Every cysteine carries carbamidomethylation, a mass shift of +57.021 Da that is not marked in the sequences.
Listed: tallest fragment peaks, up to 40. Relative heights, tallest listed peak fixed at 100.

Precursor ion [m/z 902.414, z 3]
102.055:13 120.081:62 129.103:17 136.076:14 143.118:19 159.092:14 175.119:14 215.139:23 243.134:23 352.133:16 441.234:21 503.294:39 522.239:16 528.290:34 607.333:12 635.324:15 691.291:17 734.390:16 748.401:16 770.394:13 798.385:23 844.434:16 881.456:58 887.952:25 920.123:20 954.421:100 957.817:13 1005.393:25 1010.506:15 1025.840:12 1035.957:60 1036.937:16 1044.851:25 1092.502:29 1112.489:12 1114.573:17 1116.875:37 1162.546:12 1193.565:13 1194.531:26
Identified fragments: 175.119 y1 +R | 528.290 y4 +PQQ | 881.456 y7 +PQQ | 441.234 y7^2 | 1010.506 y8 +E | 954.421 y16^2 | 1035.957 y17^2 +Y | 1092.502 y18^2 +I | 1194.531 y20^2 +GM[+15.9949] | 522.239 b5 | 635.324 b6 +I | 798.385 b7 +Y | 1112.489 b10 +PGC | 734.390 b7-CH4SO | 143.118 a2 | 770.394 a7 | 352.133 internal FGM[+15.9949] | 102.055 E immonium | 120.081 F immonium | 136.076 Y immonium
Putative peptide: GIFGM[+15.9949]IYPGCPSTFEEPQQPQQR, carrying a sodium ion in place of a proton (+21.982 Da) at an undetermined site, weak, 40%

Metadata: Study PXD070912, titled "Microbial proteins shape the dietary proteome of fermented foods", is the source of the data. Experimental condition: material: tempeh; extract: SDS lysate, S-Trap tryptic peptides. Proteins were cut into peptides with trypsin. MS/MS on Orbitrap Exploris 480, fragmentation by HCD.